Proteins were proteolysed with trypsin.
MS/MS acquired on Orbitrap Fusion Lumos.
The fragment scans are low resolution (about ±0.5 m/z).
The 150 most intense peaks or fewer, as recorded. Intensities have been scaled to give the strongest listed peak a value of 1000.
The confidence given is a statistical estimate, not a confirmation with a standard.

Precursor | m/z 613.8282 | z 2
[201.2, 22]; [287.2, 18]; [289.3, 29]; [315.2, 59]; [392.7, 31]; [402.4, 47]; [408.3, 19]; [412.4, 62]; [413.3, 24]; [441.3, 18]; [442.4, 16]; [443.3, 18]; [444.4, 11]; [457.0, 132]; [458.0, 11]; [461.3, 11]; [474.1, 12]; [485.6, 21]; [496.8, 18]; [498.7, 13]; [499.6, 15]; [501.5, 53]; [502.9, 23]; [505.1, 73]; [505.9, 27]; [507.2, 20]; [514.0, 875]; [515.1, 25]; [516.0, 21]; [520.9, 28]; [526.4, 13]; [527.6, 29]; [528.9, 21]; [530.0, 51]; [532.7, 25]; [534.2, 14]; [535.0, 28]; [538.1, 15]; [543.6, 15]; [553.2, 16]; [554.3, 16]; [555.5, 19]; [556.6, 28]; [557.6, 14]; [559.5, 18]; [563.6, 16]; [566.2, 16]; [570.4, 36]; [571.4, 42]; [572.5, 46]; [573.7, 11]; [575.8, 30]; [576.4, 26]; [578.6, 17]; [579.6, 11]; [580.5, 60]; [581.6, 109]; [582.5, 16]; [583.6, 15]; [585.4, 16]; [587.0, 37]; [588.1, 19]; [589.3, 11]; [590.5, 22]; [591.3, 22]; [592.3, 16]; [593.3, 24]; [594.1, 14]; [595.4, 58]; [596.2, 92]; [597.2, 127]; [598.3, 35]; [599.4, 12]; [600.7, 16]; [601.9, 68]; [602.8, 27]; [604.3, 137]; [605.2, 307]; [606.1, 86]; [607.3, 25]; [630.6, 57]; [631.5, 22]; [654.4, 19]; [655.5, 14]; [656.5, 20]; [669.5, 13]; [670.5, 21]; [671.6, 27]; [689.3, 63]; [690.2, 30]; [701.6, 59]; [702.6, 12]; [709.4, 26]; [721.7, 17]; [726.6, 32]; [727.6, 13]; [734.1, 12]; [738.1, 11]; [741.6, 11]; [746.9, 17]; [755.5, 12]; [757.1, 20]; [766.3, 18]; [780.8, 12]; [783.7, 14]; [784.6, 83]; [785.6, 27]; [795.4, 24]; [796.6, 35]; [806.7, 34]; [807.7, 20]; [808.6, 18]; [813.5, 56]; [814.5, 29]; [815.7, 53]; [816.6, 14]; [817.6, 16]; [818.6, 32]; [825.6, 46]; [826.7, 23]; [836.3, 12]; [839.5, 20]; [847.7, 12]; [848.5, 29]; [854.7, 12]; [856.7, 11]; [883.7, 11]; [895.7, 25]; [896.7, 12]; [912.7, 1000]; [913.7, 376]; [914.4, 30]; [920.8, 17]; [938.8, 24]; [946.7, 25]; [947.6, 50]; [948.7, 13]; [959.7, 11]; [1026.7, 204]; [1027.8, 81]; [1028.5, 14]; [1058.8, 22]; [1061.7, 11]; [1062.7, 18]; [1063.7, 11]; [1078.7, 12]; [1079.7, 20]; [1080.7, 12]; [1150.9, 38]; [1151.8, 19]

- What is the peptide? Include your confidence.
  SLNPNAEVLNR
ID confidence: confident, 99%
Other possibilities: none

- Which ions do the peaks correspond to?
  201.2 b2, 289.3 y2, 402.4 y3, 412.4 b4, 413.3 b4 isotope, 457.0 y8++, 501.5 y4, 514.0 y9++, 605.2 parent-H2O++, 630.6 y5, 631.5 y5 isotope, 701.6 y6, 702.6 y6 isotope, 709.4 b7-NH3, 726.6 b7, 727.6 b7 isotope, 815.7 y7, 816.6 y7 isotope, 825.6 b8, 826.7 b8 isotope, 895.7 y8-NH3, 896.7 y8-NH3 isotope, 912.7 y8, 913.7 y8 isotope, 938.8 b9, 1026.7 y9, 1027.8 y9 isotope

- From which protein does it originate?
  T-complex protein 1, zeta subunit (SELMODRAFT_161138, D8T584), residues 5 to 15 (not unique: other genes encoding it, 1).

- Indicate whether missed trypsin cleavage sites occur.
  No missed sites.

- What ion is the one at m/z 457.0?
  The annotation at m/z 457.0 is y8++, which stands for the last 8 residues (PNAEVLNR), charge 2+.

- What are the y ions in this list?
  y2, y3, y4, y5, y6, y7, y8 and y9.